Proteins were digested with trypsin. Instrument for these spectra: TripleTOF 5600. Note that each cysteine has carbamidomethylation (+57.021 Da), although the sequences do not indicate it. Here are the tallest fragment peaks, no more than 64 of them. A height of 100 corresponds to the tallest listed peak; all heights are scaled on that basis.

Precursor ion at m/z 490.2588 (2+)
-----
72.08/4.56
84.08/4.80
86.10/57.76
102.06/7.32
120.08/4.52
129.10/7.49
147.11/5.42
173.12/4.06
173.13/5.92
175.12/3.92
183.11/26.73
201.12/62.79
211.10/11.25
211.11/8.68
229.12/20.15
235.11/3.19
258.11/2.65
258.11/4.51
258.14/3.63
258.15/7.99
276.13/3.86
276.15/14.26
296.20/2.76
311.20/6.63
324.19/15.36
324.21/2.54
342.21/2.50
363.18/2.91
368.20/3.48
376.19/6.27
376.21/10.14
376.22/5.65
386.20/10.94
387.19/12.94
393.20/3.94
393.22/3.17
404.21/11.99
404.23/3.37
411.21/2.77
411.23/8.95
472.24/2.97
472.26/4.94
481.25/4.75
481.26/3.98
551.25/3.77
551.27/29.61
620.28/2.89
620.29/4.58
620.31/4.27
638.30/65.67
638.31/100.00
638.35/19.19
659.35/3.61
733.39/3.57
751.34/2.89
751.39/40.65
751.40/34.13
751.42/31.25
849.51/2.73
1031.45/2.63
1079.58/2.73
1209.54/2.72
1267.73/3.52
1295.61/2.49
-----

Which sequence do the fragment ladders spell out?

The precursor has m/z 490.2588 and charge 2+, which gives a neutral mass of 978.503 Da.

Here is the y series, read from the C-terminus and starting from water plus a proton (19.018):
y1 147.11: +128.09 = K
y2 276.15: +129.04 = E
y3 404.21: +128.06 = Q
y4 551.27: +147.06 = F
y5 638.31: +87.04 = S
y6 751.40: +113.09 = L/I
Beyond the last y ion, up to the whole peptide (MH+): 228.11 = a mass that would fit D + L/I, or E + V, or M + P

b-ion ladder, read starting at the N-terminus, from a single proton (1.007):
b2 229.12: +228.11 = a mass that would fit D + L/I, or E + V, or M + P
b3 342.21: +113.09 = L/I

So far the sequence reads [gap 228.11]LSFQEK, with masses in place of the unread parts. Leu and Ile weigh the same, so both are written L.

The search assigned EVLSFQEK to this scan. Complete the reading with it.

Gap 228.11 -> EV (228.111)
Whole peptide: calculated 978.502 Da, measured 978.503.

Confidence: 99%
Annotated peaks: 638.31: y_5 | 201.12: a_2 | 86.10: imm. L/I | 751.40: y_6 | 551.27: y_4 | 229.12: b_2 | 324.19: b_3-H2O | 276.15: y_2 | 387.19: y_3-NH3 | 404.21: y_3 | 211.10: b_2-H2O | 386.20: y_3-H2O | 376.21: y_6^2 | 411.23: b_4-H2O | 258.15: y_2-H2O | 129.10: y_1-H2O | 147.11: y_1 | 481.25: precursor-H2O^2 | 72.08: imm. V | 120.08: imm. F | 620.31: y_5-H2O | 276.13: FQ internal | 733.39: y_6-H2O | 235.11: SF internal | 342.21: b_3